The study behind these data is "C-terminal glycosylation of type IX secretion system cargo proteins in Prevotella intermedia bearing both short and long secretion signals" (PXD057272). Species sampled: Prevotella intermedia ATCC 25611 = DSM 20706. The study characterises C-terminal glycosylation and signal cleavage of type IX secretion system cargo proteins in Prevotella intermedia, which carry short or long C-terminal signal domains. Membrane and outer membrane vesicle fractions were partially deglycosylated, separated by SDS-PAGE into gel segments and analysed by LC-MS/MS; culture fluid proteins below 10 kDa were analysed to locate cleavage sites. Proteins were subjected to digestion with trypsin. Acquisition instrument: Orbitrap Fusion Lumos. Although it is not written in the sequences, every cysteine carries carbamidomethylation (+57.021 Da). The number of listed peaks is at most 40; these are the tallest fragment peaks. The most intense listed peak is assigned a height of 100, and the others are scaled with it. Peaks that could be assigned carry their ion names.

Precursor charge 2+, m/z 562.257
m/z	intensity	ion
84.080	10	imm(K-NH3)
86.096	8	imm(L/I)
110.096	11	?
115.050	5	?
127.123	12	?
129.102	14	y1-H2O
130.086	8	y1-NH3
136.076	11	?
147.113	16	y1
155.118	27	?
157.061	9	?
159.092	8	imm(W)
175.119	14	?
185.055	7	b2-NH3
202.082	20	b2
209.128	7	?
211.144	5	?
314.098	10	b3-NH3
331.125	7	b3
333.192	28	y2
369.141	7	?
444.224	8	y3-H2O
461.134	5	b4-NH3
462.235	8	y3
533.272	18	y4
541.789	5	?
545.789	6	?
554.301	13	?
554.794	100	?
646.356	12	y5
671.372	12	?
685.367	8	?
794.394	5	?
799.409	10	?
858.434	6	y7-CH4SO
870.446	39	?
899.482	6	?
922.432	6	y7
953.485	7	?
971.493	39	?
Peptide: SNEM[Oxidation]IAEWK - almost certain, 99%
Calculated mass: 1122.5016 Da
Bonds covered: 7 of 8
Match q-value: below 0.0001
Observed mass: 1122.499 Da